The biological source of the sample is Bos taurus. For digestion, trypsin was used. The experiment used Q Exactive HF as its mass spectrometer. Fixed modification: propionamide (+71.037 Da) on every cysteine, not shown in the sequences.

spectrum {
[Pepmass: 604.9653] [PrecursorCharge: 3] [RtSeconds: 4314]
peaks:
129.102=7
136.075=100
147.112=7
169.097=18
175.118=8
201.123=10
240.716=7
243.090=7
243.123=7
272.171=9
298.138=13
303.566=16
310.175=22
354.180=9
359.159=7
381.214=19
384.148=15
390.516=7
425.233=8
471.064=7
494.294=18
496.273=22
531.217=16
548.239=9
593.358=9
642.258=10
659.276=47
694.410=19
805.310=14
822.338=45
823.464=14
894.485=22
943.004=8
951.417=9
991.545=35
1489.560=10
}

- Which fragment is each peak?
  m/z 129.102: y1-H2O
m/z 136.075: immonium Y
m/z 147.112: y1
m/z 169.097: int PA
m/z 201.123: int TV
m/z 298.138: int PAE
m/z 310.175: y2
m/z 381.214: y3
m/z 384.148: b4
m/z 494.294: y4
m/z 496.273: y9++
m/z 531.217: b5
m/z 593.358: y5
m/z 642.258: b6-NH3
m/z 659.276: b6
m/z 694.410: y6
m/z 805.310: b7-NH3
m/z 822.338: b7
m/z 894.485: y8
m/z 991.545: y9

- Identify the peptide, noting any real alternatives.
  DPGNFQYPAETVLAYK (0.99)

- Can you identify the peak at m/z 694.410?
  Ion: y6. m/z: 694.410. Corresponds to the last 6 residues (TVLAYK), charge 1+.

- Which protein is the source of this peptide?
  NAD(P)H dehydrogenase [quinone] 1 (NQO1, A0AAA9TJ11), residues 97 to 112.

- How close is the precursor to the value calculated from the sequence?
  From the calculated m/z, 604.9649, an error of +0.6 ppm follows.